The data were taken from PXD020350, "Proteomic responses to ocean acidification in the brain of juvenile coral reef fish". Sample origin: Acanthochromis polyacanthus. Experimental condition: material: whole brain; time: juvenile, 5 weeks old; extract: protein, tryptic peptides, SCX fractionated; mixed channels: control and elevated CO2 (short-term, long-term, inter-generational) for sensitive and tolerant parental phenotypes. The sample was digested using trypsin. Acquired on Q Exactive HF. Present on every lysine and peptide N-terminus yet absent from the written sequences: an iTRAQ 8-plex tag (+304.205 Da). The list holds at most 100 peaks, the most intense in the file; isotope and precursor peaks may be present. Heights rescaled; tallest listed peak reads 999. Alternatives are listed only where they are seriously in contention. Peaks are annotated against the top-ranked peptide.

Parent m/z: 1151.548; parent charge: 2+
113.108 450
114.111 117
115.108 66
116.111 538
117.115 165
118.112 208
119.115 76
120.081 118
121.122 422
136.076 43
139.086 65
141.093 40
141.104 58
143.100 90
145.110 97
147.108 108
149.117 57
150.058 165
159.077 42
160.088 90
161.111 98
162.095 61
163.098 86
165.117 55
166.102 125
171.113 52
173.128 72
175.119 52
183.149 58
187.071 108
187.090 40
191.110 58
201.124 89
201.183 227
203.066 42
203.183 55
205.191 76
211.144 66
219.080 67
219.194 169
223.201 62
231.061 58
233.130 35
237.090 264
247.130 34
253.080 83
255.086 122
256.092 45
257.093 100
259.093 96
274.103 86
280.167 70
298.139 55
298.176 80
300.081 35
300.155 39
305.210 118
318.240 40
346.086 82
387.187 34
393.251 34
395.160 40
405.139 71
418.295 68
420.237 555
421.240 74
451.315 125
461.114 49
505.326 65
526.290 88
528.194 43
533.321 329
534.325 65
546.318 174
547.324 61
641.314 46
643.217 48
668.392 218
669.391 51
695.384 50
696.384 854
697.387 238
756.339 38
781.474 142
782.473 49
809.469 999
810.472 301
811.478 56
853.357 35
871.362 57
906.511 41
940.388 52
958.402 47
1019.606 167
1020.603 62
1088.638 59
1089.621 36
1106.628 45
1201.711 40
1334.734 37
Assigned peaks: y_1 +M (150.058), y_2 +S (237.090), b_1 +D (420.237), b_2 +L (533.321), b_3 +Y (696.384), b_4 +L (809.469), b_5 +P (906.511), b_6 +L (1019.606), b_7 +S (1106.628), b_9 +LD (1334.734), y_2-18 (219.080), y_4-18 (405.139), b_7-18 (1088.638), b_8-18 (1201.711), a_2 (505.326), a_3 (668.392), a_4 (781.474), internal-GE-28 (159.077), internal-LG (171.113), internal-LS-28 (173.128), internal-LP-28 (183.149), internal-GE (187.071), internal-LS (201.124), internal-DS (203.066), internal-LP (211.144), internal-DD (231.061), internal-GES-18 (256.092), internal-GES (274.103), internal-PLS-18 (280.167), internal-PLS (298.176), internal-LGE (300.155), internal-DDD (346.086), internal-SLGE (387.187), internal-DDDD (461.114), internal-PLSLDD (641.314), immonium Y (136.076), whole tag (305.210), tag reporter (113.108), tag reporter (114.111), tag reporter (115.108), tag reporter (116.111), tag reporter (117.115), tag reporter (118.112), tag reporter (119.115), tag reporter (121.122), b_1 isotope (421.240), b_2 isotope (534.325), a_3 isotope (669.391), b_3 isotope (697.387), a_4 isotope (782.473), b_4 isotope (810.472), b_4 2nd isotope (811.478), b_6 isotope (1020.603)
Interpretation: DLYLPLSLDDDDSLGESM (prob. 99%)
Modified residues: only the fixed ones; Elemental formula: C92[13C]7H156N21[15N]O38S; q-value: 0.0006; Precursor neutral mass: 2301.081 Da; Order not shown by the fragments: L8-D9, D10-E16